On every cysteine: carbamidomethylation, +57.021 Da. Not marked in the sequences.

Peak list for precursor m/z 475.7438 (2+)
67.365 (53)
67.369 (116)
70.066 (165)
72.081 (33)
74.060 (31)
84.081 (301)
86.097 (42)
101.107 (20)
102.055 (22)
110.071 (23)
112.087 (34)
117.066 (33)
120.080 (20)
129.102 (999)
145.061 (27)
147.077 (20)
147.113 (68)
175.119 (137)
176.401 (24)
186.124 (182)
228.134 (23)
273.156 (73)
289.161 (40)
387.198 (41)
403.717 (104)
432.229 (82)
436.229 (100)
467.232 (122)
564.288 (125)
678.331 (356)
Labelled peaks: y1 +R 175.119; y2 +N 289.161; y3 +F 436.229; y4 +Q 564.288; y5 +N 678.331; y6^2+ +K 403.717; y7^2+ +G 432.229; b2 +SG 145.061; b3 +K 273.156; b4 +N 387.198; a2 117.066; precursor-NH3^2+ 467.232; imm. K-NH3 84.081; imm. K 101.107; imm. R-NH3 112.087; imm. F 120.080
Proposed peptides: {"SGKNQFNR": "99%"}
Monoisotopic mass: 949.4730 Da
Mass error: +0.1 ppm
Matched intensity: 47%
Cleavages seen: 7 of 7
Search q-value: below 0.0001
Stretches of unproven order: none

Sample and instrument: Sample origin: Homo sapiens. Recorded for this sample: strain: M9-ENL1; material: cell lysate; extract: neutravidin pull-down with biotinylated micheliolide probe. Protease for the digest: trypsin. The measurements used Q Exactive Plus as the mass spectrometer and HCD for fragmentation.